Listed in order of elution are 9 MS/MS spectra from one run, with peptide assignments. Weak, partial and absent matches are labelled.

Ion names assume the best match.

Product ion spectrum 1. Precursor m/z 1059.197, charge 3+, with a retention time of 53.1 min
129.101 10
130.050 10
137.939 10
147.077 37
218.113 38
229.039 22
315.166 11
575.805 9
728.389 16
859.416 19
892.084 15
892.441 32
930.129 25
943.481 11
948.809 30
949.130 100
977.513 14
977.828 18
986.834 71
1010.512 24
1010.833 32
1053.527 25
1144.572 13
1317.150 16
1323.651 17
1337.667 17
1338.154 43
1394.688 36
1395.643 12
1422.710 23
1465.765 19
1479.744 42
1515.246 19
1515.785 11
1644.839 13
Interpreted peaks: y1 = 147.077, y2 = 218.113, y17 = 1644.839, y27++ = 1317.150, b3 = 315.166, b7 = 728.389, b23++ = 1144.572, b27++ = 1338.154, b28++ = 1394.688, b30++ = 1479.744, b31++ = 1515.246, y1-NH3 = 130.050, y29-NH3++ = 1422.710, prec-NH3+++ = 1053.527
Possible peptides:
1) KADDLGKGGN[Deamidated]EESTKTGNAGSRLAC[Carbamidomethyl]GVIGIAQ: 0.60
2) KADDLGKGGNEESTKTGN[Deamidated]AGSRLAC[Carbamidomethyl]GVIGIAQ: 0.15
Too few site-determining ions to place the modification firmly.
Observed mass: 3174.569 Da

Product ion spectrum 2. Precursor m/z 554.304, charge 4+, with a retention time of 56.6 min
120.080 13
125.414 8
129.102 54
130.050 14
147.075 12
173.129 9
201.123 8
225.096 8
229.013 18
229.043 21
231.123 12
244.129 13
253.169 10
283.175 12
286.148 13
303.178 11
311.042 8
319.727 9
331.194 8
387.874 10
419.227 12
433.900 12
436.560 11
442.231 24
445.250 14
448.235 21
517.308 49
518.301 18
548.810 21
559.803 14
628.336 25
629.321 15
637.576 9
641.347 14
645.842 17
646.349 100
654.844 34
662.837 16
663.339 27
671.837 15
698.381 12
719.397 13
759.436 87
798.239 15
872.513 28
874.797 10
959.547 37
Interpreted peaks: y1 = 147.075, y2 = 303.178, y4 = 517.308, y5 = 646.349, y6 = 759.436, y7 = 872.513, y8 = 959.547, y9++ = 548.810, y11++ = 654.844, b9++ = 559.803, b10++ = 628.336, b10+++ = 419.227, b11++ = 671.837, b11+++ = 448.235, y1-NH3 = 130.050, y2-NH3 = 286.148, y5-NH3 = 629.321, y11-H2O++ = 645.842, b2-NH3 = 283.175, b5-H2O++ = 331.194, b7-NH3++ = 445.250, b11-H2O++ = 662.837, b11-NH3++ = 663.339, b12-H2O++ = 719.397, int. SI-CO = 173.129, int. SI = 201.123, int. HS = 225.096
Possible peptides:
1) [Carbamyl]-KKHLEINPDHSIIETLRQ: 0.50
2) KK[Carbamyl]HLEINPDHSIIETLRQ: 0.35
Too few site-determining ions to place the modification firmly.
Observed mass: 2213.187 Da

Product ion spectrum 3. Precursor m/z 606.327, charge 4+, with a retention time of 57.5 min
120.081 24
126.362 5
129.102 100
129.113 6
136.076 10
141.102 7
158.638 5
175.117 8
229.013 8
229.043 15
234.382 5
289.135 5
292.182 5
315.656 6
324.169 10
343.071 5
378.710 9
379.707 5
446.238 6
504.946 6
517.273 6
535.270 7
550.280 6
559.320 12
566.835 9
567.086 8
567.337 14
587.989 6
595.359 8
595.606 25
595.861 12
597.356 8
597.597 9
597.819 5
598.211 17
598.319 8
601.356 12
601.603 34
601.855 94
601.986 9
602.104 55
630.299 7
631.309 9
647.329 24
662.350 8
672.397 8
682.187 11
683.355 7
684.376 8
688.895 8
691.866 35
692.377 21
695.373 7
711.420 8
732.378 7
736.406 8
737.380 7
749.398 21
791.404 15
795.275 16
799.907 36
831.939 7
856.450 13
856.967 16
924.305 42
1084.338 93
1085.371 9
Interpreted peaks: y4 = 550.280, y5 = 647.329, y5++ = 324.169, y11++ = 691.866, y13++ = 799.907, y14++ = 856.450, y18+++ = 732.378, b5++ = 292.182, b6 = 711.420, b14++ = 831.939, y5-NH3 = 630.299, y5-NH3++ = 315.656, y11-NH3++ = 683.355, y13-NH3++ = 791.404, immonium F = 120.081, immonium R = 129.113
Possible peptides:
1) KVLNQQLTN[Deamidated]HIRDTLPNFRN: 0.85
Matched intensity: 20%
Observed mass: 2421.279 Da

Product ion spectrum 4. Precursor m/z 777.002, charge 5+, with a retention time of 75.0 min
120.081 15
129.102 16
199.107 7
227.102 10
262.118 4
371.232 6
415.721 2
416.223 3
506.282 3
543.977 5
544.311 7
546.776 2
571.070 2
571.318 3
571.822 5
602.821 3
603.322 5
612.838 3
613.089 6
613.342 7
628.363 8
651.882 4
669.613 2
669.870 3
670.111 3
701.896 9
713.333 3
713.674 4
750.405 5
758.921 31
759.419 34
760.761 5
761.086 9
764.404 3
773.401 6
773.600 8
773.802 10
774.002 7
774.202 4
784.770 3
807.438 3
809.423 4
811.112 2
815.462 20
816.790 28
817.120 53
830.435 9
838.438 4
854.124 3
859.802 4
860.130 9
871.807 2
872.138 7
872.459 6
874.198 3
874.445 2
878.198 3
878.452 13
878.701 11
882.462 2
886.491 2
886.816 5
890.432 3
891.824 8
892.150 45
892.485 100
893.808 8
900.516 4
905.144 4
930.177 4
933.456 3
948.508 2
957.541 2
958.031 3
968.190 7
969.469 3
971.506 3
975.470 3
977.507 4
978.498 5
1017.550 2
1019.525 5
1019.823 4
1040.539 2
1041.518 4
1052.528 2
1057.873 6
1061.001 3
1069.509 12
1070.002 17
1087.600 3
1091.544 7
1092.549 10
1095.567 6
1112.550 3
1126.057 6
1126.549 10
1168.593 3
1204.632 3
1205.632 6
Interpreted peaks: y7 = 886.491, y9++ = 571.822, y10++ = 628.363, y11++ = 701.896, y12++ = 758.921, y12+++ = 506.282, y13++ = 815.462, y13+++ = 543.977, y15++ = 900.516, y16++ = 958.031, y19++ = 1087.600, y21+++ = 809.423, y22+++ = 838.438, y23+++ = 872.138, y24+++ = 905.144, y26+++ = 971.506, y28+++ = 1019.525, y29+++ = 1057.873, y30+++ = 1095.567, b3 = 371.232, b8 = 882.462, b10 = 1040.539, b11 = 1168.593, b18++ = 933.456, b21++ = 1070.002, b21+++ = 713.674, b22++ = 1126.549, y12-NH3++ = 750.405, y21-H2O++ = 1204.632, b7-H2O = 807.438, b19-NH3++ = 975.470, b21-H2O++ = 1061.001, prec-H2O^5 = 773.401, prec-NH3^5 = 773.600, immonium F = 120.081, y13+++ isotope = 544.311, y12++ isotope = 759.419, prec-NH3^5 isotope = 773.802, prec-NH3^5 2nd isotope = 774.002, prec-NH3^5 3rd isotope = 774.202
Possible peptides:
1) KIEPELDGSAQVTSHDASTN[Deamidated]GLINFIKQQREARVQ: 0.70
2) KIEPELDGSAQVTSHDASTNGLINFIKQQREARVQ isolated at M+1: 0.10
The 1 Da shift has two readings: isotope or deamidation.
Observed mass: 3879.974 Da

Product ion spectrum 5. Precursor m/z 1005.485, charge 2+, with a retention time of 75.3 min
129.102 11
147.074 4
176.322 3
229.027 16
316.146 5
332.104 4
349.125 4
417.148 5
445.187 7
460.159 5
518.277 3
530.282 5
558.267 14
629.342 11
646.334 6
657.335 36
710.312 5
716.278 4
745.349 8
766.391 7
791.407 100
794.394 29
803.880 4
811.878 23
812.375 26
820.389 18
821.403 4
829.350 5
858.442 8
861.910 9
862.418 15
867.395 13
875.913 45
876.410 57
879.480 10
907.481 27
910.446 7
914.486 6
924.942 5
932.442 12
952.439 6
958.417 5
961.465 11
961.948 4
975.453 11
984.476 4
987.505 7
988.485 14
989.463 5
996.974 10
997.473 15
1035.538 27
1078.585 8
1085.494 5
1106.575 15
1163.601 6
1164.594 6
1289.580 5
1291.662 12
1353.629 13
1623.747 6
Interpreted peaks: y2 = 147.074, y13 = 1353.629, b2 = 316.146, b3 = 445.187, b4 = 558.267, b5 = 657.335, b6 = 794.394, b7 = 907.481, b8 = 1035.538, b9 = 1106.575, b10 = 1163.601, b11 = 1291.662, b11++ = 646.334, b14++ = 811.878, b15++ = 875.913, b16++ = 932.442, y10-NH3 = 958.417, b15-NH3++ = 867.395, b17-NH3++ = 952.439, a5 = 629.342, a7 = 879.480, a9 = 1078.585, prec-NH3++ = 996.974, int. C[Carbamidomethyl]GN = 332.104, int. QC[Carbamidomethyl]GN = 460.159, b14++ isotope = 812.375, b15++ isotope = 876.410, prec-NH3++ isotope = 997.473
Possible peptides:
1) [Formyl]-MREIVHIQAGQC[Carbamidomethyl]GNQIGA: 0.45
2) [Formyl]-MREIVHLQAGQC[Carbamidomethyl]GNQIGA: 0.45
The sequence fits with Ile and with Leu.
Observed mass: 2008.955 Da

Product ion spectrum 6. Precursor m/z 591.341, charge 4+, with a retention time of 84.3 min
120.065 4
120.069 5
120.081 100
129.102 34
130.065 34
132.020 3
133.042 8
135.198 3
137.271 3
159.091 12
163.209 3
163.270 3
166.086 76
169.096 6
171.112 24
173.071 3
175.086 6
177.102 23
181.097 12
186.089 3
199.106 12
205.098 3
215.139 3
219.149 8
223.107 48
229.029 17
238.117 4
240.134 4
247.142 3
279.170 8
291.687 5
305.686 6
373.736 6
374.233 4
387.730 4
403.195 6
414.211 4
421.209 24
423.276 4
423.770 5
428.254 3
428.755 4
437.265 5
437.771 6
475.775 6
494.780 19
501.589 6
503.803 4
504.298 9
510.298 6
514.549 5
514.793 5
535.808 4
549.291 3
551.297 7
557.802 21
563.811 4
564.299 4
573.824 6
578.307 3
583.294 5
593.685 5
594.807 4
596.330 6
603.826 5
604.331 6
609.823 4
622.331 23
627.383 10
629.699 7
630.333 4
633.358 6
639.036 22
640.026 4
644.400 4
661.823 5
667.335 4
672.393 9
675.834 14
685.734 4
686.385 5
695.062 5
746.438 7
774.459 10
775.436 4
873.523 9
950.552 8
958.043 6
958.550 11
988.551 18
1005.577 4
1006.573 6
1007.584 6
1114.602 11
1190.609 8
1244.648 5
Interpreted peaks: y1 = 166.086, y2 = 279.170, y8 = 950.552, y8++ = 475.775, b9++ = 535.808, b16++ = 958.043, b16+++ = 639.036, b17++ = 1006.573, b18+++ = 695.062, b2-NH3 = 240.134, b2-H2O++ = 120.081, b4-H2O = 423.276, int. PLRHPA = 672.393, b16++ isotope = 958.550
Possible peptides:
1) KQLAQIKEMVELPLRHPALF isolated at M+1: 0.80
Observed mass: 2361.335 Da (M+1 peak)

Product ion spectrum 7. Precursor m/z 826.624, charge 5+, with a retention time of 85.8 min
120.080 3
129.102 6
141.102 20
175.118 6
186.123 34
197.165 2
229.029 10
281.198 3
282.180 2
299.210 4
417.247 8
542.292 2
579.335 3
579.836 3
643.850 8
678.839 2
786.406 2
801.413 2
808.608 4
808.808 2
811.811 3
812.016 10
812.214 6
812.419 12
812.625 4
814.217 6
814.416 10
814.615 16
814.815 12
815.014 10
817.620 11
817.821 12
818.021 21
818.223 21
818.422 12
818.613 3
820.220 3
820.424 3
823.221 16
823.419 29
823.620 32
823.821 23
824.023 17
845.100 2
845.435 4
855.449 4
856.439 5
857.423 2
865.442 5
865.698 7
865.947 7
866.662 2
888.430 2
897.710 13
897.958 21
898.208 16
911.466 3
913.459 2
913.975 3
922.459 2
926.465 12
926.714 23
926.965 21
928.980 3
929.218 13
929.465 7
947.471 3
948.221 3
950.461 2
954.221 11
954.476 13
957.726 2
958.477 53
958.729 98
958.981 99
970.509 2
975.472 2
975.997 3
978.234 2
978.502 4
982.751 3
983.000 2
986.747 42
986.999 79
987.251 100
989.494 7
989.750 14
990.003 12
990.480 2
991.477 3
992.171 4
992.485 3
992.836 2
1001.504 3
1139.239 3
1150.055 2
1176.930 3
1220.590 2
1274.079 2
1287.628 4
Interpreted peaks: y1 = 175.118, y3 = 417.247, y10++ = 579.335, y11++ = 643.850, y14++ = 801.413, y15++ = 865.442, y24+++ = 911.466, y25+++ = 954.476, y26+++ = 992.171, b2 = 299.210, b4 = 542.292, b14++ = 856.439, b15++ = 913.459, b25+++ = 991.477, b2-H2O = 281.198, b2-NH3 = 282.180, b2-H2O++ = 141.102, prec-NH3^5 = 823.221, y10++ isotope = 579.836, prec-NH3^5 isotope = 823.419, prec-NH3^5 2nd isotope = 823.620, prec-NH3^5 3rd isotope = 823.821, y15++ isotope = 865.947
Possible peptides:
1) K[Carbamidomethyl]LQDETNLRLEAENNLAAYRQEADEATLARLDLER: 0.30
2) [Carbamidomethyl]-KLQDETNLRLEAENNLAAYRQEADEATLARLDLER: 0.10
Too few site-determining ions to place the modification firmly.
Observed mass: 4128.084 Da

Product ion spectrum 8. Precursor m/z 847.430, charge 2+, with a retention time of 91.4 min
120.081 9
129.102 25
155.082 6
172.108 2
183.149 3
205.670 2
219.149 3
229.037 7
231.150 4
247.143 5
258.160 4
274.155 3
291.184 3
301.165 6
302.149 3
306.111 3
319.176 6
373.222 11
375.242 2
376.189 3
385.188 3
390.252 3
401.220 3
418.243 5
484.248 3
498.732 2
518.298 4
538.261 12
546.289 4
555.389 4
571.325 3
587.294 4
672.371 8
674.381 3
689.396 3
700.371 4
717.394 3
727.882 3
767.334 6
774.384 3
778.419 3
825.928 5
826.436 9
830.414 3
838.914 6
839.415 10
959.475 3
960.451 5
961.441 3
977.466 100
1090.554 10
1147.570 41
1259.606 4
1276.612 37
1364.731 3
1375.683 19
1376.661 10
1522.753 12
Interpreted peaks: y4 = 538.261, y6 = 767.334, y8 = 977.466, y9 = 1090.554, y10 = 1147.570, y11 = 1276.612, y12 = 1375.683, y13 = 1522.753, b1 = 172.108, b2 = 319.176, b3 = 418.243, b6 = 717.394, y8-NH3 = 960.451, b2-H2O = 301.165, b2-NH3 = 302.149, b3-NH3 = 401.220, b6-NH3 = 700.371, a2 = 291.184, a3 = 390.252, a6 = 689.396, prec-NH3++ = 838.914, int. FV-CO = 219.149, int. FV = 247.143, int. FVE = 376.189, immonium F = 120.081, prec-NH3++ isotope = 839.415
Possible peptides:
1) [Carbamyl]-KFVEGLPINDFSRE: 0.90
Matched intensity: 68%
Observed mass: 1692.845 Da

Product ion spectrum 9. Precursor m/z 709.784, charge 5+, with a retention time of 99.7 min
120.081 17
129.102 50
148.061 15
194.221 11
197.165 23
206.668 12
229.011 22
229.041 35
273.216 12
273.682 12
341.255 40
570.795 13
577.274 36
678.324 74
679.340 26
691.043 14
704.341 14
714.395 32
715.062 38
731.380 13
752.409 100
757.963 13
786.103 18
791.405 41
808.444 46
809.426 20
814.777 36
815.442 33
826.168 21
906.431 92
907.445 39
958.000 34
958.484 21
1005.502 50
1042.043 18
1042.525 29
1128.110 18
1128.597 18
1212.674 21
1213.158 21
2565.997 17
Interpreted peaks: y1 = 148.061, y4 = 577.274, y5 = 678.324, y6 = 791.405, y7 = 906.431, y8 = 1005.502, b3 = 341.255, b20+++ = 714.395, b21++ = 1128.110, b21+++ = 752.409, immonium F = 120.081
Possible peptides:
1) KVIPELN[Deamidated]GKLTGM[Oxidation]AFRVPTANVSVVDLTC[Carbamidomethyl]RLE: 0.55
2) KVIPELNGKLTGM[Oxidation]AFRVPTAN[Deamidated]VSVVDLTC[Carbamidomethyl]RLE: 0.35
Observed mass: 3543.884 Da

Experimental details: In terms of species, the sample is from Homo sapiens. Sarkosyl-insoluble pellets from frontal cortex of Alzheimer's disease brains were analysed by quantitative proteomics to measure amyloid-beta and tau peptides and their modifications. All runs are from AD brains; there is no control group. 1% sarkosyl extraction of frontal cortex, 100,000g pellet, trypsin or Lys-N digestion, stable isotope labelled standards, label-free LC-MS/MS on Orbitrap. Sample details: material: frontal cortex; clinical group: Alzheimer's disease. Proteins were proteolysed with Lys-N. Instrument: Orbitrap Eclipse; fragmentation: HCD.